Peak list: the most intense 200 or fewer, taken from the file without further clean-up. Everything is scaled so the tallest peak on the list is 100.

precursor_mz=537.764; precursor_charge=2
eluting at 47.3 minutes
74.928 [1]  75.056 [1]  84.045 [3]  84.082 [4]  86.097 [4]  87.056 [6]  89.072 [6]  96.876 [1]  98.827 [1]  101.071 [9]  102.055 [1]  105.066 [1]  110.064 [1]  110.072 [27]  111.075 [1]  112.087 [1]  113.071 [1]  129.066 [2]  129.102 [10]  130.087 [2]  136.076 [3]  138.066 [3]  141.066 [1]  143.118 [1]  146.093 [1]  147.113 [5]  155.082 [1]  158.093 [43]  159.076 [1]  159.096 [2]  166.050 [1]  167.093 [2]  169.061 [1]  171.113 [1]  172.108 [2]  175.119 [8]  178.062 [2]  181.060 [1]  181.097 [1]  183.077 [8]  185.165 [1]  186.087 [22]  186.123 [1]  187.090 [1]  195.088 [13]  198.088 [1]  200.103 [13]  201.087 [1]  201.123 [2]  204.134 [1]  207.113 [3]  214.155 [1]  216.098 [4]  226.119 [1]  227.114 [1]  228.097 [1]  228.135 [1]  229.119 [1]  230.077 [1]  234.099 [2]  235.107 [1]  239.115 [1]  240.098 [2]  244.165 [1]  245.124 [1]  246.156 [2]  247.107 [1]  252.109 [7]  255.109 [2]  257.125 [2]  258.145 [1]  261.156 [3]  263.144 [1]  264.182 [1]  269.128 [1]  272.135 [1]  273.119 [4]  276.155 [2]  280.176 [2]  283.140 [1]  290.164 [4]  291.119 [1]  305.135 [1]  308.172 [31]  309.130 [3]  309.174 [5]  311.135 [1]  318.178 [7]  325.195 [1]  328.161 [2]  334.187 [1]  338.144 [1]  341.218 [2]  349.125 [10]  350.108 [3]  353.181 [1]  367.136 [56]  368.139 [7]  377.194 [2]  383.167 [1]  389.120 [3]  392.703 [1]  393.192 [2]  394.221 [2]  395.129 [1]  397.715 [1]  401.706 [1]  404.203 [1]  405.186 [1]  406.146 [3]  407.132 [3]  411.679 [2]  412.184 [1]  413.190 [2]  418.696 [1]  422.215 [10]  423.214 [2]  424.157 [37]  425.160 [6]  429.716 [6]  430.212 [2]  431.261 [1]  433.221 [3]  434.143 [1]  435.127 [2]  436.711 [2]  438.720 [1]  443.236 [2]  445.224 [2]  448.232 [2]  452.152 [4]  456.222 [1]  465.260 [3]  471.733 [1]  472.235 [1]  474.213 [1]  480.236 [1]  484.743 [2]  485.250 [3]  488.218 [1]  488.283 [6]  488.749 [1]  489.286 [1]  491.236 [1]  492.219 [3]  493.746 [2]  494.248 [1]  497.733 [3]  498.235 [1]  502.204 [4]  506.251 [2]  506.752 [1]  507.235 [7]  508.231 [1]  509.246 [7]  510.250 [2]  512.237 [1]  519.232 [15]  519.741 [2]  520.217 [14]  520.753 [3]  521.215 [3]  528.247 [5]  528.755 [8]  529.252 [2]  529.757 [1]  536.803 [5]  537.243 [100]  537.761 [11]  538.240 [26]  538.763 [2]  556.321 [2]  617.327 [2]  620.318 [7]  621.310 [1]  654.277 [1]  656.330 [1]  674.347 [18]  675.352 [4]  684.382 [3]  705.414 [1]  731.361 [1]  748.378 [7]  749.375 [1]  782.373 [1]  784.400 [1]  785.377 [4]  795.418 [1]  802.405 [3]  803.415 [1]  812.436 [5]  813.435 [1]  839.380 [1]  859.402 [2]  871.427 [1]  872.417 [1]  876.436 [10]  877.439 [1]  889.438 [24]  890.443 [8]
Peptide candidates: unidentified
Measured neutral mass: 1073.513 Da

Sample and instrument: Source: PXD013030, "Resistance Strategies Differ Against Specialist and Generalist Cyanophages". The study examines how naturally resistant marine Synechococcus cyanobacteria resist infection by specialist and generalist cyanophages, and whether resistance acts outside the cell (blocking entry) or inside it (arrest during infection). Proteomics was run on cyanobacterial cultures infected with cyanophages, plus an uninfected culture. Conditions of this sample: organism: Synechococcus; treatment: cyanophage infection. Proteins were proteolysed with trypsin. Instrument: Q Exactive; fragmentation: HCD.